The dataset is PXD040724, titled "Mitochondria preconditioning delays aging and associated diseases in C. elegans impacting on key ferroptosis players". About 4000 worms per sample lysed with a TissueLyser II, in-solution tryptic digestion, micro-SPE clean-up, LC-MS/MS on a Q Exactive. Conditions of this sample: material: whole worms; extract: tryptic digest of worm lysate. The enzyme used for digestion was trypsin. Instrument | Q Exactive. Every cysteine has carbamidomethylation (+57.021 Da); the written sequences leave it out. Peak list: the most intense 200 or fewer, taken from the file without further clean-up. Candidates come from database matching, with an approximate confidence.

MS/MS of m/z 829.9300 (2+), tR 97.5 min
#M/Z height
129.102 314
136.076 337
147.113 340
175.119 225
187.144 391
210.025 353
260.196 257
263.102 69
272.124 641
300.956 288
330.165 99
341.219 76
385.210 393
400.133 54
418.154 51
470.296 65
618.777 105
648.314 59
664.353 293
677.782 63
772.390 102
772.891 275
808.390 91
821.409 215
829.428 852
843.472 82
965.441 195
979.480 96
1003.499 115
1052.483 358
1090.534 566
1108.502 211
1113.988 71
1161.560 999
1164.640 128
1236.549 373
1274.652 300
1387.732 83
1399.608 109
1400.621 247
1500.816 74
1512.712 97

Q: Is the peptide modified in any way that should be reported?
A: No, none.

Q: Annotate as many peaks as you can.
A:
1161.56  y10
272.12  b3
1090.53  y9
385.21  b4
1274.65  y11
175.12  y1
821.41  precursor-NH3++
1003.50  y8
1387.73  y12
843.47  y7

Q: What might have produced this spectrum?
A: DGVLIASCQQEALVR (secure, 99%)

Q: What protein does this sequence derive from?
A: Palmitoyl-CoA hydrolase (C17C3.1, Q9BIA9), residues 334 to 348.

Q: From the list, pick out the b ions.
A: b3 and b4.

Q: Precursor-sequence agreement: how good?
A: Expected m/z 829.9302; deviation -0.2 ppm.

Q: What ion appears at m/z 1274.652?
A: That's y11 at m/z 1274.652, in other words the last 11 residues (IASCQQEALVR), charge 1+.